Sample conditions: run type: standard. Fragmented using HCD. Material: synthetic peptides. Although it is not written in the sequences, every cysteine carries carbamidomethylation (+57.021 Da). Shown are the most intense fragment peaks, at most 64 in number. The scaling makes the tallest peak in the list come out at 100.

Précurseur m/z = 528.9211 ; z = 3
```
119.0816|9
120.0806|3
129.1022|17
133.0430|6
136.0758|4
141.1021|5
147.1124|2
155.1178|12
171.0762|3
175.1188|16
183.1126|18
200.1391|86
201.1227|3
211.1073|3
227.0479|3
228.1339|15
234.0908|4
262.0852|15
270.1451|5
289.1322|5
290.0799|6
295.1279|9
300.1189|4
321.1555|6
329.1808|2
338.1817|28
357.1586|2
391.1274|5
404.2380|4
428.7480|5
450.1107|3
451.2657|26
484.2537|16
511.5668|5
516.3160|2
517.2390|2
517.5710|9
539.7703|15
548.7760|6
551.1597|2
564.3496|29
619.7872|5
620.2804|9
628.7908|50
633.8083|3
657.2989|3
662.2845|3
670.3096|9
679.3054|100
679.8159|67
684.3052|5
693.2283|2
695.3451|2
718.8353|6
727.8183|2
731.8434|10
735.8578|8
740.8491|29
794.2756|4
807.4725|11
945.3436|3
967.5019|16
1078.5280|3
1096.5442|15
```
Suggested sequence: NLTCECKDLIYR
Estimated confidence: 99%
Chemical formula: C66H109N19O22S2 | Calculated monoisotopic mass: 1583.7436 Da | Mass error: -1.3 ppm | Order taken from the database: K7-D8
Explained peaks:
y1 175.1188
y2 338.1817
y3 451.2657
y4 564.3496
y6 807.4725
y6(2+) 404.2380
y7 967.5019
y7(2+) 484.2537
y8 1096.5442
y8(2+) 548.7760
y9(2+) 628.7908
y11(2+) 735.8578
b2 228.1339
b3 329.1808
y2-NH3 321.1555
y8-H2O 1078.5280
y8-H2O(2+) 539.7703
y9-H2O(2+) 619.7872
y9-NH3(2+) 620.2804
y10-H2O(2+) 670.3096
b2-NH3 211.1073
a2 200.1391
int. TC-CO 234.0908
int. TC 262.0852
int. CK 289.1322
int. CE 290.0799
int. TCE 391.1274
int. CEC 450.1107
int. TCEC 551.1597
imm(C(cam)) 133.0430
imm(Y) 136.0758